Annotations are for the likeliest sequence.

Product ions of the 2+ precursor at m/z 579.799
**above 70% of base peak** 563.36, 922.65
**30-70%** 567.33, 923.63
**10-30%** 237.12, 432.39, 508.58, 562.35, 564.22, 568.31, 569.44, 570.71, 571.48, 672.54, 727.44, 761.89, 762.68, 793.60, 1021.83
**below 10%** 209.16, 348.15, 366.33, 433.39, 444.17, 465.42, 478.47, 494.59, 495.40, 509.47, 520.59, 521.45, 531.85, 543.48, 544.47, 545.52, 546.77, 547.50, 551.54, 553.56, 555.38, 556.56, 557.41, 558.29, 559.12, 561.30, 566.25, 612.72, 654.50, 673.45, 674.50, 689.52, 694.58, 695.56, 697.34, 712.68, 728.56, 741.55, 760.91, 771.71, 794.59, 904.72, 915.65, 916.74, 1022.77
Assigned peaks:
m/z 209.16: a2
m/z 237.12: b2
m/z 366.33: b3
m/z 432.39: y4
m/z 433.39: y4 iso1
m/z 465.42: b4
m/z 547.50: y5
m/z 570.71: prec-H2O 2+
m/z 694.58: y6
m/z 695.56: y6 iso1
m/z 727.44: b6
m/z 728.56: b6 iso1
m/z 793.60: y7
m/z 794.59: y7 iso1
m/z 904.72: y8-H2O
m/z 922.65: y8
m/z 923.63: y8 iso1
m/z 1021.83: y9
m/z 1022.77: y9 iso1
Peptide call: HVEVFDLGSR
Estimated probability: 99%
Also possible: -
Mods: none; Molecular formula: C51H79N15O16; Calculated mass: 1157.5829 Da; Share of listed intensity explained: 39%; Bonds covered: 6 of 9; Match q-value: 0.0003; Neutral mass: 1157.583 Da

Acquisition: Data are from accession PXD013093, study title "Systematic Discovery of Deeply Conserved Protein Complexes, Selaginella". The sample is from Selaginella moellendorffii. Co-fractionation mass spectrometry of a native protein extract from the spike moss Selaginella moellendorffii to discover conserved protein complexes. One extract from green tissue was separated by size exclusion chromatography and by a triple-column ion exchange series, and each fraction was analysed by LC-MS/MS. Experimental condition: run type: fraction series; material: green tissue; extract: native protein extract, size exclusion chromatography; fraction: SEC fraction 04. Cleaved with trypsin. Mass spectrometer: Orbitrap Fusion Lumos. Low-resolution MS/MS; allow 0.5 m/z on fragment masses.